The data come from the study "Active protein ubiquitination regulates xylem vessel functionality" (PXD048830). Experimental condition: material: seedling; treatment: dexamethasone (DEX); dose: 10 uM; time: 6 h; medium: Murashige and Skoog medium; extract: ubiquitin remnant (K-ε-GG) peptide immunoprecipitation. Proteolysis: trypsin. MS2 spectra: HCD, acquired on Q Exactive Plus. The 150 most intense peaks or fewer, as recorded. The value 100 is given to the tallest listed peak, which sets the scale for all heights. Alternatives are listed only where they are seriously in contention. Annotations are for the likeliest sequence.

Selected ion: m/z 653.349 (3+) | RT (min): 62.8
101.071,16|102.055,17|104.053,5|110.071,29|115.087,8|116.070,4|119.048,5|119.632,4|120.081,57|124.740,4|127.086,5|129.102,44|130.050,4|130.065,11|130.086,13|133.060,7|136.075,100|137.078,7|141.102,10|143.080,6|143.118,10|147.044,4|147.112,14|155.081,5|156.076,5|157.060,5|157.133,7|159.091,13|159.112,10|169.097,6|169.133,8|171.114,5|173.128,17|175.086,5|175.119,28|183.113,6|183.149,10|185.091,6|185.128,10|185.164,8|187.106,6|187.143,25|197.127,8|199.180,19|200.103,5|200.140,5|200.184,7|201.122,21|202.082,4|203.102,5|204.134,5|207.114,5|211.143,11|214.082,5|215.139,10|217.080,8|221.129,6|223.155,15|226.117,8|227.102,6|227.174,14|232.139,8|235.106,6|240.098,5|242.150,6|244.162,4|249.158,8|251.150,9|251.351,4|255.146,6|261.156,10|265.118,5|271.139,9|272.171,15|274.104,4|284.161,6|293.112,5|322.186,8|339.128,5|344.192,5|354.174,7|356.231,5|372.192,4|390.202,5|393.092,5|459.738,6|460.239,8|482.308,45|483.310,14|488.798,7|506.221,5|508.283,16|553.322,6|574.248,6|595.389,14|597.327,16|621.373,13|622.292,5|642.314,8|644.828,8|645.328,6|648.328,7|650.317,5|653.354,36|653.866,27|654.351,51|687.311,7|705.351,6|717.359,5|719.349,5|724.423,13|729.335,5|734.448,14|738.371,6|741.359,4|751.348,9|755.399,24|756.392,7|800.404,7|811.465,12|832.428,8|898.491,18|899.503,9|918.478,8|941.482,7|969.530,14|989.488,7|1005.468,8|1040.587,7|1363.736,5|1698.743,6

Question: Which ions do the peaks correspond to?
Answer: 101.071 is immonium Q | 102.055 is immonium E | 136.075 is immonium Y | 137.078 is immonium Y isotope | 175.119 is y1 | 255.146 is y2-NH3 | 271.139 is internal AAQ | 272.171 is y2 | 356.231 is b2 | 459.738 is b7++ | 482.308 is y4 | 483.310 is y4 isotope | 595.389 is y5 | 724.423 is y6 | 738.371 is b6-NH3 | 755.399 is b6 | 811.465 is y7 | 898.491 is y8 | 918.478 is b7 | 969.530 is y9 | 989.488 is b8 | 1040.587 is y10

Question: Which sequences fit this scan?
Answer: LK[+114.0429]AAQEYAASSELPIPR [0.99]

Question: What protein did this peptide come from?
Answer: 1-acyl-sn-glycerol-3-phosphate acyltransferase 2 (LPAT2, Q8LG50), residues 180 to 196 (not unique: other genes encoding it, 3).

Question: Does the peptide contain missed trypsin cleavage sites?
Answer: No missed sites.

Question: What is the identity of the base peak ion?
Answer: The peak at m/z 136.075 is the ion immonium Y, which here means the immonium ion of tyrosine.